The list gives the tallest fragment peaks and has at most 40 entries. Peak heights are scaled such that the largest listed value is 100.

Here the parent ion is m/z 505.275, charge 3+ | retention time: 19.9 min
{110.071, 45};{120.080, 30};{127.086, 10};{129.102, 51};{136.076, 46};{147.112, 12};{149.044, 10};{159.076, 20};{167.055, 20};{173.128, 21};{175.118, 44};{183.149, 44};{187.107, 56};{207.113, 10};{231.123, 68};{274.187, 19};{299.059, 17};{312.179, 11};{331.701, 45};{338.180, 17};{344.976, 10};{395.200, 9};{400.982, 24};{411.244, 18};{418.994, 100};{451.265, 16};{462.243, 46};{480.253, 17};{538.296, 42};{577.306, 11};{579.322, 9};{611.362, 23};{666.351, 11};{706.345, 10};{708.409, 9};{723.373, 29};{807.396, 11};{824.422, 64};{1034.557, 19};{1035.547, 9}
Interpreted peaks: 110.07 (imm H); 136.08 (imm Y); 159.08 (int(TG)); 175.12 (y1); 187.11 (a2); 338.18 (y2); 451.27 (y3); 462.24 (b4-H2O); 480.25 (b4); 538.30 (y4); 577.31 (b5); 666.35 (y5); 706.35 (y6-NH3); 723.37 (y6); 807.40 (y7-NH3); 824.42 (y7); 1034.56 (y9)
Top candidate: DVKHPITGQSLYR (very strong)
Monoisotopic mass: 1512.8049 Da; Explained intensity: 47%; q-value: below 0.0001; Stretches of unproven order: D1-H4

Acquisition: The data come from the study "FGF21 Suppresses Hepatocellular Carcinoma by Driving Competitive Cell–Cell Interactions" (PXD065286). The sample comes from Canis lupus familiaris. Sample conditions: strain: MDCK; material: cells; genotype: FLAG-tagged ASK1 stable expression with tetracycline-inducible Scrib shRNA; extract: biotin switch, anti-FLAG immunoprecipitation of ASK1, trypsin digest. Protein cleavage by trypsin. Instrument for these spectra: Q Exactive.